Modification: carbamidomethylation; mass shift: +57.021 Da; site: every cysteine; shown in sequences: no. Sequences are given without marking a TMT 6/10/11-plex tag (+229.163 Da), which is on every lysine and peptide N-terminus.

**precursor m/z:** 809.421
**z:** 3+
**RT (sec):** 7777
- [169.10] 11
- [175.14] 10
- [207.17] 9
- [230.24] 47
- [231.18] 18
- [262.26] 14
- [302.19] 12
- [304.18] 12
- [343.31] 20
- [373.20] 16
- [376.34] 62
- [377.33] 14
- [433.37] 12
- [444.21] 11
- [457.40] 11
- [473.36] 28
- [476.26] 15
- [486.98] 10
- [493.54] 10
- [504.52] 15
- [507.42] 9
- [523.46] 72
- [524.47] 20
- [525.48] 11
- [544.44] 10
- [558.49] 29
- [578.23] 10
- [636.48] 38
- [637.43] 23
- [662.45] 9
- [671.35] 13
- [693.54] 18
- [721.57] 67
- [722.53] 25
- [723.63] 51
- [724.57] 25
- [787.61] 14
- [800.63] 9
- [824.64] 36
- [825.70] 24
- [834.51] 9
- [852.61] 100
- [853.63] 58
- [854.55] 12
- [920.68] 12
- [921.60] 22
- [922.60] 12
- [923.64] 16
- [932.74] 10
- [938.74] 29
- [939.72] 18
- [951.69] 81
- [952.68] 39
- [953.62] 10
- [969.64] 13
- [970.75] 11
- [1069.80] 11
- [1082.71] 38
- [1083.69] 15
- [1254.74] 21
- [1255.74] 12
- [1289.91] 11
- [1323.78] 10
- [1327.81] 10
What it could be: {"LTGGYMVMGDSFNTSLFK": "99%"}
Elemental formula: C104[13C]8H174N22[15N]2O31S2
Backbone bonds with an ion: 13 of 17
Precursor neutral mass: 2425.241 Da
Peptide ends: one end was not made by the enzyme
Order not shown by the fragments: T2-G4, M6-V7, G9-D10
Matched peaks: y1 376.34; y2 523.46; y2^2 262.26; y3 636.48; y4 723.63; y5 824.64; y6 938.74; b1 343.31; b4 558.49; b5 721.57; b7 951.69; b8 1082.71; b10 1254.74; b11^2 671.35; y6-H2O 920.68; y10-NH3 1327.81; b6-H2O 834.51; b11-H2O 1323.78; b11-H2O^2 662.45; a3 473.36; a5 693.54; a7 923.64; b6 or b14^2 852.61; y1 isotope 377.33; y2 isotope 524.47; b5 isotope 722.53; y4 isotope 724.57; y5 isotope 825.70; y6 isotope 939.72; b8 isotope 1083.69; b10 isotope 1255.74

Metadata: Sample species: Homo sapiens. Digest: trypsin. Fragmentation by HCD; spectra measured on Orbitrap Fusion. Fragment tolerance: 0.5 m/z.